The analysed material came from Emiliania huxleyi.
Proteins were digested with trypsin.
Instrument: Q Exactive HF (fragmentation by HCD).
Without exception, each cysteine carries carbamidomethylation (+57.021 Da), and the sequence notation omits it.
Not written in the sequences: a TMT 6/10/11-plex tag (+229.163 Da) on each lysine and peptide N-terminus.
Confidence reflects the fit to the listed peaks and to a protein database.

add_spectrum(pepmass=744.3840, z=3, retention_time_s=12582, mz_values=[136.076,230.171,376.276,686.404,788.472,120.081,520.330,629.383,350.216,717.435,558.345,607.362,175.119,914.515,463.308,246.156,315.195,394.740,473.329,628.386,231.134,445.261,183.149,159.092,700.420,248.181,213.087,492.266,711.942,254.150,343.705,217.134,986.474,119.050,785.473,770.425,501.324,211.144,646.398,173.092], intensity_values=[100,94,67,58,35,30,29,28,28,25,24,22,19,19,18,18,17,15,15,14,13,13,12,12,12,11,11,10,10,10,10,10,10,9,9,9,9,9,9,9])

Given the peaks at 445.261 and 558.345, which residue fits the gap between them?
A gap of 113.084 fits leucine or isoleucine (L/I), residue mass 113.084.

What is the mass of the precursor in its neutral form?
It comes to 2230.130 Da, via (m/z − 1.00728) × 3.

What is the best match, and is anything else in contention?
GSALAGVEYAPPFGYFEAR (99%)

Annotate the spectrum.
{"120.08": "F immonium", "136.08": "Y immonium", "175.12": "y1", "230.17": "whole tag", "246.16": "y2", "445.26": "b3", "558.35": "b4", "629.38": "b5", "686.40": "b6", "785.47": "b7", "914.52": "b8", "986.47": "y8"}

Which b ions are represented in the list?
b3, b4, b5, b6, b7 and b8.

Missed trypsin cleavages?
Zero.